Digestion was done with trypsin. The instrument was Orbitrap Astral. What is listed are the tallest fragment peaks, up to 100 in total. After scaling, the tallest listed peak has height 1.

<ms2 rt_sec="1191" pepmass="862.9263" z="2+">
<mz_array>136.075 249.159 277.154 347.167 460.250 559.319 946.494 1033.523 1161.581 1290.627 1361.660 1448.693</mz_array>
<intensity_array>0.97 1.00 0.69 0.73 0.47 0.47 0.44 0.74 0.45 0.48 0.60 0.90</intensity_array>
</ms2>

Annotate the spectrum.
y3 = 347.167 | y4 = 460.250 | y5 = 559.319 | y9 = 946.494 | y10 = 1033.523 | y11 = 1161.581 | y12 = 1290.627 | y13 = 1361.660 | y14 = 1448.693 | b2 = 277.154 | a2 = 249.159 | imm(Y) = 136.075

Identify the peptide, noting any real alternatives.
  YLSAEQSNSSVVIGDR	confident

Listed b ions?
b2.

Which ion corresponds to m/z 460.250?
m/z 460.250 is assigned as y4, that is, the last 4 residues (IGDR), charge 1+.

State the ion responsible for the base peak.
For m/z 249.159, the assignment is a2: the first 2 residues (YL), charge 1+, minus CO.

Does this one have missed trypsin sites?
No.